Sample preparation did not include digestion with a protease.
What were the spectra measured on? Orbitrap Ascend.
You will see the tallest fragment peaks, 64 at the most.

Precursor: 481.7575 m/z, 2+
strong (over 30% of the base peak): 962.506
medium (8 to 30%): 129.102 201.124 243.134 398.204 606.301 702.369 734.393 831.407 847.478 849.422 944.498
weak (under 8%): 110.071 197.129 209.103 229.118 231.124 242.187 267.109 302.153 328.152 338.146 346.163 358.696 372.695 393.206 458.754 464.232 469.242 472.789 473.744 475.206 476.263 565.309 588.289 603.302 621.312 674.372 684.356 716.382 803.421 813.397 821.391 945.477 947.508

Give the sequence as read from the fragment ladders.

Given a precursor m/z of 481.7575 and a charge of 2+, the neutral mass equals 961.500 Da.

For the y series, read from the C-terminus and start from water plus a proton (19.018):
y ion 398.204: +379.186 = residues left unassigned
y ion 469.242: +71.038 = A
y ion 606.301: +137.059 = H
y ion 734.393: +128.092 = K
y ion 847.478: +113.085 = L/I
Beyond the last y ion, up to the whole peptide (MH+): 115.03 = D

b ions read from the N-terminal end; the starting point is a proton (1.007):
b2 229.118: +228.111 = a gap consistent with D + L/I, or E + V, or M + P
b ion 565.309: +336.191 = residues left unassigned
b ion 702.369: +137.060 = H
b ion 831.407: +129.038 = E
MH+ less water exceeds the last b ion by 113.09, corresponding to L/I

DLKHAHEL is the matched peptide, and its calculated mass is 961.498 Da. The masses do not tell L from I, so that choice is not read from the ladders.

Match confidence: confident, 99%
Explained peaks:
ion	m/z
y3+ +HEL	398.204
y4+ +A	469.242
y5+ +H	606.301
y6+ +K	734.393
y7+ +L	847.478
b2+ +DL	229.118
b5+ +KHA	565.309
b6+ +H	702.369
b7+ +E	831.407
y2-H2O+	243.134
y5-H2O+	588.289
y6-H2O+	716.382
y6-H2O++	358.696
b4-H2O+	476.263
b6-H2O+	684.356
b7-H2O+	813.397
a2+	201.124
a6+	674.372
a7+	803.421
p+	962.506
int HA	209.103
int LK	242.187
int HE	267.109
int AHE	338.146
int HAH	346.163
int HAHE	475.206
H immonium	110.071